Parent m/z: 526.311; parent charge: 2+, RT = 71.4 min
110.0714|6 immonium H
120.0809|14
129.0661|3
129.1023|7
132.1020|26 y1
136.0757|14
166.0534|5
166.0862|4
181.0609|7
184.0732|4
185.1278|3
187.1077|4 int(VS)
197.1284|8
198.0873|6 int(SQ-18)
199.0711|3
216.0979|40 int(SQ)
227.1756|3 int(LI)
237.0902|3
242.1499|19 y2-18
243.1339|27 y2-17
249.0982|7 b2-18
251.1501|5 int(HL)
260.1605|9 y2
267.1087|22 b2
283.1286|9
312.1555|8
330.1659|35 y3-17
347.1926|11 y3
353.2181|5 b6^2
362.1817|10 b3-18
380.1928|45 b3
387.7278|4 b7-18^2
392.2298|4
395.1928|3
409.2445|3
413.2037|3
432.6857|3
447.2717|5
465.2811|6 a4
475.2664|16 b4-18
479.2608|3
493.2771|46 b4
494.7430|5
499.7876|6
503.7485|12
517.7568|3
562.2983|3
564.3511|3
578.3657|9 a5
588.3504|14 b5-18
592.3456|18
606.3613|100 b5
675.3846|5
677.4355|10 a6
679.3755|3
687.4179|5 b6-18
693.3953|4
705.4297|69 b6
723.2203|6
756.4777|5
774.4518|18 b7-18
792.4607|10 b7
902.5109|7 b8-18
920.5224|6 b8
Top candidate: EHLILVSQL (prob. 0.99)
PTMs: none | Chemical formula: C48H82N12O14 | Share of listed intensity explained: 76% | Cleavages seen: 7 of 8 | Measured neutral mass: 1050.607 Da

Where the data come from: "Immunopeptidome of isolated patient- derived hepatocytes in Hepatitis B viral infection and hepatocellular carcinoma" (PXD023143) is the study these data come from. The specimen is from Homo sapiens. Digestion protocol: none (no protease). Which instrument and fragmentation? Orbitrap Fusion Lumos and HCD.